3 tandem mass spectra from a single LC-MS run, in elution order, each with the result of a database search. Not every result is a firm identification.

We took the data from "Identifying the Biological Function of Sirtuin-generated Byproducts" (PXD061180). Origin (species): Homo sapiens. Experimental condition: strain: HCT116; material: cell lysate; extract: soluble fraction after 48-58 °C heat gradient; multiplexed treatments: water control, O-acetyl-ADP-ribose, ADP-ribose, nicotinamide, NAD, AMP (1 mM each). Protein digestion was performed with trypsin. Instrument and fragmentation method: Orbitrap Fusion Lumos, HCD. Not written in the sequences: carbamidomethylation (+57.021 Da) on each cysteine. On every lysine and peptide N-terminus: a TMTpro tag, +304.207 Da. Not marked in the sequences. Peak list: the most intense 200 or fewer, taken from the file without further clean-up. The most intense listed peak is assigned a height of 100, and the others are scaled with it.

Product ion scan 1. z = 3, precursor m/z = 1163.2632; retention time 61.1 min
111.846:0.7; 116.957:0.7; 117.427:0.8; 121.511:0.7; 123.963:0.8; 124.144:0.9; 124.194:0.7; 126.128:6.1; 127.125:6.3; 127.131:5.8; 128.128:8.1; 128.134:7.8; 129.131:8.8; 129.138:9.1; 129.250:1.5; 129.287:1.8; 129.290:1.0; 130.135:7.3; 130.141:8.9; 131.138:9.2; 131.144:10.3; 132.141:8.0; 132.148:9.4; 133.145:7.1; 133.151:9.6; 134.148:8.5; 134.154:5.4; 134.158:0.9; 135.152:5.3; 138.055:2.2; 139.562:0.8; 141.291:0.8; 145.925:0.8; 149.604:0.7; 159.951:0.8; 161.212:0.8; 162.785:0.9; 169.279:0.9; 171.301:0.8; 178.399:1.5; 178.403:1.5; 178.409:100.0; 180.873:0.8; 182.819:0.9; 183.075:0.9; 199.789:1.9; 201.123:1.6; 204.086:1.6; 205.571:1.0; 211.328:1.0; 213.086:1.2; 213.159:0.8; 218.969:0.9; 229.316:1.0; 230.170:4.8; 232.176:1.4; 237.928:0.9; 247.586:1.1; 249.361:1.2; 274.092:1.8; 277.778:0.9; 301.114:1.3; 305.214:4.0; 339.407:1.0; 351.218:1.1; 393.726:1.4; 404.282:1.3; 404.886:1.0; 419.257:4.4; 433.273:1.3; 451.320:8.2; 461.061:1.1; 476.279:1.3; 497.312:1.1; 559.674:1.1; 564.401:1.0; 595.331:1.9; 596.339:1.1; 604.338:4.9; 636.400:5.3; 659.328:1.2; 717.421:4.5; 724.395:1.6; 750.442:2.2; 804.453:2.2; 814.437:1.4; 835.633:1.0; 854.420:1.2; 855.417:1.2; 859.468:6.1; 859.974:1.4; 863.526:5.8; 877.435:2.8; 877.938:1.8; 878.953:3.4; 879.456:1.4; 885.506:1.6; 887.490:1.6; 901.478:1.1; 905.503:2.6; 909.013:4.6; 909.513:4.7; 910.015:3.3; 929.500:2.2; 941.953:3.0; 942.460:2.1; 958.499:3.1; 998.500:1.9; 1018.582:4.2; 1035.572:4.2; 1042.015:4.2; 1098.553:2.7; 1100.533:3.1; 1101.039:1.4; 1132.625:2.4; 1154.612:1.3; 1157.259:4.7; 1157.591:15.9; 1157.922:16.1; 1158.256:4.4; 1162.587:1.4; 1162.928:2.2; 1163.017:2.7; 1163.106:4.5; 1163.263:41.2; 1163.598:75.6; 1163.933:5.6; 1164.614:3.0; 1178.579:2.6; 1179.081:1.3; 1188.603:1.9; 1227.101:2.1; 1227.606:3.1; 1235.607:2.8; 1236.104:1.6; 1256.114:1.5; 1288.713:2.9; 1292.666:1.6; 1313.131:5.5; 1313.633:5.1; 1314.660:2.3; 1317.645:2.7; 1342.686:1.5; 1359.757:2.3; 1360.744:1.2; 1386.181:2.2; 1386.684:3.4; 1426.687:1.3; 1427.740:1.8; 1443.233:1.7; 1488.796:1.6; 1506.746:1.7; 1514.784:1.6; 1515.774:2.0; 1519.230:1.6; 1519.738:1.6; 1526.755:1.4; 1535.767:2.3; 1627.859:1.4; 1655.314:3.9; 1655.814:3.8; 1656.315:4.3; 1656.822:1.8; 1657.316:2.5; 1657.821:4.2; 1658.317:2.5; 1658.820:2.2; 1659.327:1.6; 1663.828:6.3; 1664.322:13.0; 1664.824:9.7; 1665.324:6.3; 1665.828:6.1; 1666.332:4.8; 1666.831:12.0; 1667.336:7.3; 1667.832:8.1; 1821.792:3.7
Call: unknown
Precursor neutral mass: 3486.768 Da

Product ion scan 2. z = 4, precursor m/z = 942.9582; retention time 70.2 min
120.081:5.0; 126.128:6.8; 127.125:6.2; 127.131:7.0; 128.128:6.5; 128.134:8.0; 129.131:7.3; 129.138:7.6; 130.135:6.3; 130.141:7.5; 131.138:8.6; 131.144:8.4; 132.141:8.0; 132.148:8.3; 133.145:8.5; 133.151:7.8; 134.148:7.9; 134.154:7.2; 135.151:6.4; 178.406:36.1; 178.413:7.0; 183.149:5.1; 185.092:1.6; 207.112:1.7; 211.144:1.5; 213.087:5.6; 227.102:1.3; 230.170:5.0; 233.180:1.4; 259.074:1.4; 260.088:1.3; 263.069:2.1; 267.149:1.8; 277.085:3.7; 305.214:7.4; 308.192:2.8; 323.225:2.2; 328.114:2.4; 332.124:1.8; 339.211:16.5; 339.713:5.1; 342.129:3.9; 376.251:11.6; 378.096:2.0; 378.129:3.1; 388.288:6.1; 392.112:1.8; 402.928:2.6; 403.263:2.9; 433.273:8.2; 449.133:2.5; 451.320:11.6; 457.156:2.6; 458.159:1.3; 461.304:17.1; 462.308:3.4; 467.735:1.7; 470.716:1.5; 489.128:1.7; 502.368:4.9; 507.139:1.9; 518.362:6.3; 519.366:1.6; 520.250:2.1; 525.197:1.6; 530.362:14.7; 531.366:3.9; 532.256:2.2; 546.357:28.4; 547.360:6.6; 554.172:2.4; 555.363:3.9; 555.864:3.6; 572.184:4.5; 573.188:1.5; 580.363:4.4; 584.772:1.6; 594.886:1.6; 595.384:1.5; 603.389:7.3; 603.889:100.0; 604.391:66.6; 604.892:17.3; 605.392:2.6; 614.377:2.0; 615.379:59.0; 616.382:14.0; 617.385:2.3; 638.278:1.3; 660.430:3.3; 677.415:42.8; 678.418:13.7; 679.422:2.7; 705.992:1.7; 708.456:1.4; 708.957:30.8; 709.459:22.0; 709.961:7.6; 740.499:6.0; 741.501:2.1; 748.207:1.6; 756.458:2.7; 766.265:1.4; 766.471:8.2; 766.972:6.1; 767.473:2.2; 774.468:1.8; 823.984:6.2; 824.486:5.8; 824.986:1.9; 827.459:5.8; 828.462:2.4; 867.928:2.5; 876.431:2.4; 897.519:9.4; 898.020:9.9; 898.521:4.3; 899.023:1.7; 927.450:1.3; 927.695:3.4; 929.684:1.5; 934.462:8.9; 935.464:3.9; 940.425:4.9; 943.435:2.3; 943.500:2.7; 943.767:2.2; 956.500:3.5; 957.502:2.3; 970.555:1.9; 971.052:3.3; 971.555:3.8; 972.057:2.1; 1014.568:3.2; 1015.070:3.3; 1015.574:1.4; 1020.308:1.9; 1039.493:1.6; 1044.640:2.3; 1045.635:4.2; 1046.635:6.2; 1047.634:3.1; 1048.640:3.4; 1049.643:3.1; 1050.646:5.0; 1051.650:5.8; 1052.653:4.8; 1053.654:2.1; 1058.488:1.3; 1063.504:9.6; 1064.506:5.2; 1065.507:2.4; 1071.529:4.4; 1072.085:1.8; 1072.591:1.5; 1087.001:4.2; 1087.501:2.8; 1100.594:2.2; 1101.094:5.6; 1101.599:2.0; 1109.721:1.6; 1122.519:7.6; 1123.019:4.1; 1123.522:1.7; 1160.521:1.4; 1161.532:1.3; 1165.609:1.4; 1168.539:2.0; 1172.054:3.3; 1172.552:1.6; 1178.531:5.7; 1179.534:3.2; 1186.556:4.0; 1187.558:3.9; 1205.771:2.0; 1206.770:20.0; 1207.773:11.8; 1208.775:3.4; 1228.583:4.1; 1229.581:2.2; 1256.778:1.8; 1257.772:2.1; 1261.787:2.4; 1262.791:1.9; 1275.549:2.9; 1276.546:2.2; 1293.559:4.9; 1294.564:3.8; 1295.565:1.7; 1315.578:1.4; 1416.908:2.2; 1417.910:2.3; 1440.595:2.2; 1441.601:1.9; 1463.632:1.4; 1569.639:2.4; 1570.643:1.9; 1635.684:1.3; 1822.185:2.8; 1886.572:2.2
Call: AGLCP[Oxidation]DEDDM[Oxidation]EGDSFFDDPIPKPEK - 75%
Precursor neutral mass: 3767.804 Da
Labelled peaks:
ion	m/z
y5++	603.89
y5++ isotope	604.39
y3	677.42
y7++	708.96
b3	546.36
y7++ isotope	709.46
y5	1206.77
y5++ 2nd isotope	604.89
y3++	339.21
int(PK)	530.36
y3 isotope	678.42
y5 isotope	1207.77
b1	376.25
y1	451.32
y10++ isotope	898.02
b7	1063.50
y10++	897.52
b6	934.46
reporter	131.14
reporter	133.15
reporter	131.14
reporter	132.15
y8++	766.47
b2	433.27
reporter	132.14
reporter	128.13
reporter	134.15
reporter	133.15
y7++ 2nd isotope	709.96
reporter	129.14
reporter	130.14
cleaved tag	305.21
reporter	129.13
reporter	134.15
reporter	127.13
reporter	126.13
b3 isotope	547.36
reporter	128.13
reporter	135.15
reporter	130.14
a3	518.36
y9++	823.98
reporter	127.13
y8++ isotope	766.97
int(PIPK)	740.50
y9++ isotope	824.49
b8	1178.53
int(DP)	213.09
y14++ isotope	1101.09
b7 isotope	1064.51
y3++ isotope	339.71
int(PI-CO)	183.15
imm(F)	120.08
b9	1293.56
int(PK-CO)	502.37
y2	580.36
y10++ 2nd isotope	898.52
y4++	555.36
int(PK) isotope	531.37
b6 isotope	935.46
b9 isotope	1294.56
y11++ isotope	971.56
int(M[Oxidation]E)	277.09
y4++ isotope	555.86
y5 2nd isotope	1208.78
y6++	660.43
y12++ isotope	1015.07
y11++	971.05
y12++	1014.57
b8 isotope	1179.53
int(FDD)	378.13
b9-H2O	1275.55
y5+++ isotope	403.26
int(PKPE)	756.46
y3 2nd isotope	679.42
y5++ 3rd isotope	605.39
y5+++	402.93
int(DM[Oxidation]EG)	449.13
b11	1569.64
b7 2nd isotope	1065.51
int(DDP)	328.11
y7 isotope	1417.91
b9-H2O isotope	1276.55
y8++ 2nd isotope	767.47
y7	1416.91
b10	1440.60
y14++	1100.59
int(DM[Oxidation])	263.07
y11++ 2nd isotope	972.06
int(PIPK) isotope	741.50
int(DDM[Oxidation])	378.10
y14++ 2nd isotope	1101.60
y9++ 2nd isotope	824.99
b10 isotope	1441.60
int(EDDM[Oxidation])	507.14
b11 isotope	1570.64
int(DM[Oxidation]E)	392.11
y13++	1072.09
b9 2nd isotope	1295.57
y10++ 3rd isotope	899.02
a3 isotope	519.37
int(FFDD)	525.20
y4	1109.72
y5-H2O++	594.89
int(DP-CO)	185.09
int(PI)	211.14
y13++ isotope	1072.59
y5-H2O++ isotope	595.38
b8-H2O	1160.52
int(M[Oxidation]E-H2O)	259.07
y12++ 2nd isotope	1015.57
b8-H2O isotope	1161.53
int(PE)	227.10
int(GDS)	260.09

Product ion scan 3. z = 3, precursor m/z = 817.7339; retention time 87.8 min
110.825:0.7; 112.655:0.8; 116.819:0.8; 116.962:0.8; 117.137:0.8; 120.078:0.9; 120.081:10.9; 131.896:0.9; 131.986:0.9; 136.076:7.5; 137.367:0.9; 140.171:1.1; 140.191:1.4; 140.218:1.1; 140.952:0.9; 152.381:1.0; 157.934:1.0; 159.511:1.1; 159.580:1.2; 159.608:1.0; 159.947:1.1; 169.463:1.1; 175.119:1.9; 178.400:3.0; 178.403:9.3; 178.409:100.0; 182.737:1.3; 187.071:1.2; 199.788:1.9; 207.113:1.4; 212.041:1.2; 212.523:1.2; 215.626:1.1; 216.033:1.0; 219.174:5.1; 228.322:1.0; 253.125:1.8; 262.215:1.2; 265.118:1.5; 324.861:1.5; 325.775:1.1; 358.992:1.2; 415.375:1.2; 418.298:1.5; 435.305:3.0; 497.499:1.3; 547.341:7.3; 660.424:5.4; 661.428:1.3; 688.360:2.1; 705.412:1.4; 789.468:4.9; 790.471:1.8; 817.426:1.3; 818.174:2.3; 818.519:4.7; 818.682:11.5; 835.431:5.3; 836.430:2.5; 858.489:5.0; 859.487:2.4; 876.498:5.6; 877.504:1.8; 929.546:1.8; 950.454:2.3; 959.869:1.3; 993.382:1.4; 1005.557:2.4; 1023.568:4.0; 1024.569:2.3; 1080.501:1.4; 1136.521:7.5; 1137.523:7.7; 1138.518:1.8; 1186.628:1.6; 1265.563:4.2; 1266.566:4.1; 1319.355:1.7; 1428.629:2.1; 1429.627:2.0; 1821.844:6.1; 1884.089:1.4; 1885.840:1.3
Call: IEIESFYEGEDFSET[Dehydrated]LTR - 30%; IEIESFYEGEDFSETLT[Dehydrated]R - 30%; IEIESFYEGEDFS[Dehydrated]ETLTR - 15%; IEIESFYEGEDFSE[Dehydrated]TLTR - 15%
Localization is not certain.
Taxon: Homo sapiens
Precursor neutral mass: 2450.180 Da
Labelled peaks, taking the likeliest candidate:
ion	m/z
imm(F)	120.08
y10 isotope	1137.52
imm(Y)	136.08
y10	1136.52
b2	547.34
b5	876.50
b3	660.42
y7	835.43
b5-H2O	858.49
b4	789.47
y11	1265.56
y11 isotope	1266.57
b6	1023.57
y7 isotope	836.43
b6-H2O	1005.56
b5-H2O isotope	859.49
b6 isotope	1024.57
y8	950.45
y12	1428.63
y6	688.36
y12 isotope	1429.63
y1	175.12
y10 2nd isotope	1138.52
b4 isotope	790.47
b5 isotope	877.50
b7	1186.63
b1	418.30
b3 isotope	661.43